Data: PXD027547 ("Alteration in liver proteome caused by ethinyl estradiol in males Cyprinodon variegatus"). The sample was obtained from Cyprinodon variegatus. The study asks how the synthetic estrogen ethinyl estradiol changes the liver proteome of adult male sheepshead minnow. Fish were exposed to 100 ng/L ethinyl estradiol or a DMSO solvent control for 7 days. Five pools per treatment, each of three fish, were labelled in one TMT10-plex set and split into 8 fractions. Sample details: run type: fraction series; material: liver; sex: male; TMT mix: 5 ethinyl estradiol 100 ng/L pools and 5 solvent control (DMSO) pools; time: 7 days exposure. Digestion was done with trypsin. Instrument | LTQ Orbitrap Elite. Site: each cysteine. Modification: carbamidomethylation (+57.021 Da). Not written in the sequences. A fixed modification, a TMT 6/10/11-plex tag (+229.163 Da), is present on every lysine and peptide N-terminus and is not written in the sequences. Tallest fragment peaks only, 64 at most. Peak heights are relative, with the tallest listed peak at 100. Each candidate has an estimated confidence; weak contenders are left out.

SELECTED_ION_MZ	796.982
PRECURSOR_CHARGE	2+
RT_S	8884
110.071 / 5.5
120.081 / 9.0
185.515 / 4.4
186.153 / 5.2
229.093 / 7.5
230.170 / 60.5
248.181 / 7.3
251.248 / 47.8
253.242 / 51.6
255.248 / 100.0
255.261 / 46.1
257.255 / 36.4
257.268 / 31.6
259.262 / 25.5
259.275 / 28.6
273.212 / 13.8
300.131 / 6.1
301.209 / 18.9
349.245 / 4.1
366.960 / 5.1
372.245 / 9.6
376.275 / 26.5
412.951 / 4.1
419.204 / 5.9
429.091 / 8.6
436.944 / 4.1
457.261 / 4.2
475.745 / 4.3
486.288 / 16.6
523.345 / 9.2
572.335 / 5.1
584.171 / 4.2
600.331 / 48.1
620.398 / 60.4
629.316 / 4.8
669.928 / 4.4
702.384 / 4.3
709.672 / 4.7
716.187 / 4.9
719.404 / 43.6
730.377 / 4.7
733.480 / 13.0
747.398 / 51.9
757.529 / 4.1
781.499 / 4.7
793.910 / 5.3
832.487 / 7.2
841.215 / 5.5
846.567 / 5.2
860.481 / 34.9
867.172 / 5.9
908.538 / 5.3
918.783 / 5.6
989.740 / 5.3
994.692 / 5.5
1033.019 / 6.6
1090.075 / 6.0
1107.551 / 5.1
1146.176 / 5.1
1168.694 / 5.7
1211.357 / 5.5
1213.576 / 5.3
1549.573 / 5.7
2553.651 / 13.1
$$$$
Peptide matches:
  AANNFLLPFK: confident, 99%
Mods: only the fixed ones
Monoisotopic mass: 1591.9492 Da
Share of listed intensity explained: 44%
Backbone bonds with an ion: 9 of 9
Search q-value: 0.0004
Order taken from the database: none
Labelled peaks: 230.17 = cleaved tag | 620.40 = y3 | 747.40 = b5 | 600.33 = b4 | 719.40 = a5 | 860.48 = b6 | 376.28 = y1 | 301.21 = b1 | 486.29 = b3 | 273.21 = a1 | 733.48 = y4 | 372.25 = b2 | 523.35 = y2 | 120.08 = F immonium | 832.49 = a6 | 300.13 = ANN internal | 846.57 = y5 | 572.34 = a4 | 730.38 = b5-NH3